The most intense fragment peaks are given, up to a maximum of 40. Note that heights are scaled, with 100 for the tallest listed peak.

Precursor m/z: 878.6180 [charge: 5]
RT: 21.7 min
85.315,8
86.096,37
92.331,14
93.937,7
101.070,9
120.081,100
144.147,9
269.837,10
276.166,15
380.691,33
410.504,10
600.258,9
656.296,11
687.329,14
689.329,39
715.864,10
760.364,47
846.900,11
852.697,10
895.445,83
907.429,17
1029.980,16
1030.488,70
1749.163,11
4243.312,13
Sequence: (+144.10)-SNTGGQAFPQC(+57.02)VFDHWQILPGDPFDNSSRPSQVVAETR
Chance of being right: 0.60
Measured neutral mass: 4388.054 Da
Ions assigned:
276.17	y2 +TR
715.86	y13^2
846.90	y15^2 +FD
895.45	y16^2 +P
1029.98	y19^2 +PGD
689.33	b6
760.36	b7 +A
907.43	b8 +F
86.10	imm L/I
101.07	imm Q
120.08	imm F

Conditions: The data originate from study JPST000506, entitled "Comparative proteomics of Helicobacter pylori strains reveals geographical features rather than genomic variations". Conditions of this sample: organism: Helicobacter pylori. Proteins were proteolysed with trypsin.